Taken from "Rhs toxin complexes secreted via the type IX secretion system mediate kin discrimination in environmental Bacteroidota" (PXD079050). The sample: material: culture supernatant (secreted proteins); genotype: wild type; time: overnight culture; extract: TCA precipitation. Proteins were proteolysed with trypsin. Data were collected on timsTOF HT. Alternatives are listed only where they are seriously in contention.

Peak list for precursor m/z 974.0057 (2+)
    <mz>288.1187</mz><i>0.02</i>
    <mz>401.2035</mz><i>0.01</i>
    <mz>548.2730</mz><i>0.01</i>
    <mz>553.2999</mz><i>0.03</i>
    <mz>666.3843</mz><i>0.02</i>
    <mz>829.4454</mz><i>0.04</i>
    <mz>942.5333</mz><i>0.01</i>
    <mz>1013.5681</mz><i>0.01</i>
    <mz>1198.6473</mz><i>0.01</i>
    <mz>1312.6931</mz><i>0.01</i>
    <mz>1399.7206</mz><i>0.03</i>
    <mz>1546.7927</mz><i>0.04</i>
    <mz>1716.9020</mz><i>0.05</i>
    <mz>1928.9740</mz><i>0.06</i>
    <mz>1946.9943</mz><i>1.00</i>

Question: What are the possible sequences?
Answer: TEGLFSNGQAIYLYDKK
Certainty: 99%

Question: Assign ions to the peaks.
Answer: precursor at 1946.9943; y15 at 1716.9020; y6 at 829.4454; y13 at 1546.7927; y4 at 553.2999; y12 at 1399.7206; y5 at 666.3843; b3 at 288.1187; y10 at 1198.6473; y8 at 1013.5681; b4 at 401.2035; b5 at 548.2730; y7 at 942.5333; y11 at 1312.6931

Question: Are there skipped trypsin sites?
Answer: Total missed: 1 (after K16).

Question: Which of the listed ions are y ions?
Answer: y4, y5, y6, y7, y8, y10, y11, y12, y13 and y15.

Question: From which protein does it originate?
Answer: T9SS C-terminal target domain-containing protein (D1631_04930, A0A3M7TCW8), residues 675 to 691; number of other genes with the same peptide: 1.